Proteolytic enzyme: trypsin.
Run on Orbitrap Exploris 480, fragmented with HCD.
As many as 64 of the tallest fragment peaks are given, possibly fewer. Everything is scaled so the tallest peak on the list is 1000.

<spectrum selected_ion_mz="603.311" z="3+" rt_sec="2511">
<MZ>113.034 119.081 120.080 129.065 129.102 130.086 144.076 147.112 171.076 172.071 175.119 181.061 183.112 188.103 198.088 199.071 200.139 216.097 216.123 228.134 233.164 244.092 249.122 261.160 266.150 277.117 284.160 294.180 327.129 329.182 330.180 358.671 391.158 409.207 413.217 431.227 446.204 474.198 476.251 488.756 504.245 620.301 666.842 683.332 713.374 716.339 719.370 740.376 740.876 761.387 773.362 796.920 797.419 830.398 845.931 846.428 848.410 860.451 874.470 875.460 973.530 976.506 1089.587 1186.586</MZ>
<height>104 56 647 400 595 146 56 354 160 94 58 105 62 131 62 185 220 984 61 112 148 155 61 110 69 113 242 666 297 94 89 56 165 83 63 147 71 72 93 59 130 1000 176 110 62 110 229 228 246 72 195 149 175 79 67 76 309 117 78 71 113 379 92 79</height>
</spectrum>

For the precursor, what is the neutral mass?
1806.911 Da, found by subtracting 1.00728 from the m/z and multiplying the difference by 3.

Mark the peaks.
y5 (620.301), b2 (216.097), y2 (294.180), immonium F (120.080), y1-H2O (129.102), y8 (976.506), y1 (147.112), y7 (848.410), int. PND (327.129), y12^2 isotope (740.876), y6 (719.370), y12^2 (740.376), int. NL-CO (200.139), b2-NH3 (199.071), y11^2 (666.842), y13^2 isotope (797.419), int. FEN (391.158), int. EN (244.092), y13^2 (796.920), int. LF-CO (233.164), y1-NH3 (130.086), a2 (188.103), int. NLFE (504.245), int. FE (277.117), int. NL (228.134), int. LF (261.160), b3 (329.182), b4 (476.251), y9 (1089.587), y3 (409.207), y7-H2O (830.398), int. PNDF (474.198), b2-H2O (198.088), int. FE-CO (249.122), y8^2 (488.756)

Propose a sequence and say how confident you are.
1. TNLFENIKEVPNDFK - 99%

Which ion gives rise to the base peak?
The peak at m/z 620.301 comes from y5, that is, the last 5 residues (PNDFK), charge 1+.

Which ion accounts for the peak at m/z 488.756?
m/z 488.756 is assigned as y8^2, that is, the last 8 residues (KEVPNDFK), charge 2+.

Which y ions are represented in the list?
y1, y2, y3, y5, y6, y7, y8, y9, y11, y12 and y13.

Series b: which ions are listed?
b2, b3 and b4.